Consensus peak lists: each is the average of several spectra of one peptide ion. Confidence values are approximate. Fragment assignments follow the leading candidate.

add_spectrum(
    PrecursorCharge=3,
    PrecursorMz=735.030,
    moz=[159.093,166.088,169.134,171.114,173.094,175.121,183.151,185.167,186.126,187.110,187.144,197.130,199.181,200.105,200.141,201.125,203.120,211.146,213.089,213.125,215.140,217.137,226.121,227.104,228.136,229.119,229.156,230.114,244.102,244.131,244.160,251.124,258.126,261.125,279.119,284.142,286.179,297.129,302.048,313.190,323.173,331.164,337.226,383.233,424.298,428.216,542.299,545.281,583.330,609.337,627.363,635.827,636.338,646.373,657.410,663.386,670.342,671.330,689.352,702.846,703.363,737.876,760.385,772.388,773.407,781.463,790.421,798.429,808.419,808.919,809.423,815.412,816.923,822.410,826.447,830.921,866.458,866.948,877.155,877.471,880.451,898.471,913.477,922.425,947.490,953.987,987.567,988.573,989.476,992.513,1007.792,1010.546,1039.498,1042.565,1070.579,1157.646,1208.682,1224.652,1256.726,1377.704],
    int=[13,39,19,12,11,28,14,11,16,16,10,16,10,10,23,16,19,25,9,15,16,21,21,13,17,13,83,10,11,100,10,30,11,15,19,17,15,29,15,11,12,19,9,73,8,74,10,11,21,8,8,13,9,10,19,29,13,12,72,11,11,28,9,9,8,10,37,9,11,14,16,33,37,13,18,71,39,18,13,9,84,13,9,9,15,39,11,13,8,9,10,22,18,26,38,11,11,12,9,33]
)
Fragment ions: 166.088 is y1 +F; 297.129 is y2 +M; 171.114 is b2 +LG; 228.136 is b3 +G; 1377.704 is b13; 689.352 is b13^2; 737.876 is b14^2 +P; 830.921 is b15^2 +W; 880.451 is b16^2 +V; 953.987 is b17^2 +F; 279.119 is y2-H2O; 822.410 is b15-NH3^2; 200.141 is a3; 159.093 is Imm-W
Proposed peptide: LGGAQQHDSVRLDPWVFMF
Confidence: highly likely
PTMs: none; Calculated monoisotopic mass: 2202.0680 Da; Bonds covered: 8 of 18; Protein match: Outer membrane protein W (ompW, P0A915); Location: 188-206; Stretches of unproven order: L1-G2, A4-D13

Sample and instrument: Sample origin: Escherichia coli. Fragmentation was carried out by HCD.